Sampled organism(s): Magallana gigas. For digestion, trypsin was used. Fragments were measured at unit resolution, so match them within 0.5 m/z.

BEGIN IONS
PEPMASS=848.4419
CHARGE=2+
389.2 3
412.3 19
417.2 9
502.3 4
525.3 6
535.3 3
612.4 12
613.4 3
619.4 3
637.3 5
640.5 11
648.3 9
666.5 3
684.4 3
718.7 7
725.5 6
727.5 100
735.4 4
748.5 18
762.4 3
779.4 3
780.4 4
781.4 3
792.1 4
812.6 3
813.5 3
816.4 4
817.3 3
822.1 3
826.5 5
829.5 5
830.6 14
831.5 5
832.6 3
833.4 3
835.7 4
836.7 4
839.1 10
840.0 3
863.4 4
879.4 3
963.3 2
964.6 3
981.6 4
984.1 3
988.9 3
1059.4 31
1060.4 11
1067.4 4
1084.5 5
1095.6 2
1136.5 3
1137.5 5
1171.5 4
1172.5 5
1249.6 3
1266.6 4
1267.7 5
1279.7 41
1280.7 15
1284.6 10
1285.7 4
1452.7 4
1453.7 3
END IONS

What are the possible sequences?
LEC[+71.0371]PSNQQLSLPAPK
Match confidence: very likely

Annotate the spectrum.
412.3 [y4]; 525.3 [y5]; 612.4 [y6]; 725.5 [y7]; 981.6 [y9]; 1095.6 [y10]; 1279.7 [y12]; 640.5 [y12^2]; 727.5 [y13^2]; 417.2 [b3]; 1084.5 [b9]; 1171.5 [b10]; 1284.6 [b11]; 1452.7 [b13]; 964.6 [y9-17]; 1266.6 [b11-18]; 1267.7 [b11-17]; 389.2 [a3]; 839.1 [prec-18^2]; 613.4 [y6+i]; 1280.7 [y12+i]; 1285.7 [b11+i]

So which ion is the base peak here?
At m/z 727.5 the ion is y13^2, which denotes the last 13 residues (CPSNQQLSLPAPK), charge 2+.

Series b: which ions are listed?
b3, b9, b10, b11 and b13.

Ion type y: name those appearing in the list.
y4, y5, y6, y7, y9, y10, y12 and y13.

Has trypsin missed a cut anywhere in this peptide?
Count: 0.